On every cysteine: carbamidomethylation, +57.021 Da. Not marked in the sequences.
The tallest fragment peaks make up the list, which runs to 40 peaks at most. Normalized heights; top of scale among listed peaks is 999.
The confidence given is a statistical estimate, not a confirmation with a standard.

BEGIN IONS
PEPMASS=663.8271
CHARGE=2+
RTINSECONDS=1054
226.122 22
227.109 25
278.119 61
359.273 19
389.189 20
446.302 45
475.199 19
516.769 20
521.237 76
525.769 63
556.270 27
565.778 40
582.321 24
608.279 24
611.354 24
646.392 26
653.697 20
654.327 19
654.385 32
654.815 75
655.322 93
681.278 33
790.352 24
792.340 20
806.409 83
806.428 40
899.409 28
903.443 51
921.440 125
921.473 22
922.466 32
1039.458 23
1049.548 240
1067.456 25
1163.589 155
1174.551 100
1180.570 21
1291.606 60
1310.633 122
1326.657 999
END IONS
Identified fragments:
b2 278.119
y3 359.273
b3-NH3 389.189
y4 446.302
internal KDCA 475.199
y9-NH3^2 516.769
b4 521.237
y6 646.392
precursor-H2O^2 654.815
precursor-NH3^2 655.322
b5 681.278
y7 806.409
y8-H2O 903.443
y8 921.440
a9 1039.458
y9 1049.548
b9 1067.456
y10 1163.589
precursor 1326.657
Best candidate: YNKDCAESVIK - 99%
Mass error: +8.4 ppm
Matched intensity: 73%

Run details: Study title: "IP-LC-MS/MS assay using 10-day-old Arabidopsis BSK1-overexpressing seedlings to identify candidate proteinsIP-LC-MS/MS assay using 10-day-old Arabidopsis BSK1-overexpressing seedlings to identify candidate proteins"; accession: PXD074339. This sample is of Arabidopsis thaliana origin. Conditions of this sample: material: seedlings; time: 10 days; extract: anti-GFP immunoprecipitation. The digesting enzyme was trypsin. Instrument: timsTOF Pro; fragmentation: CID.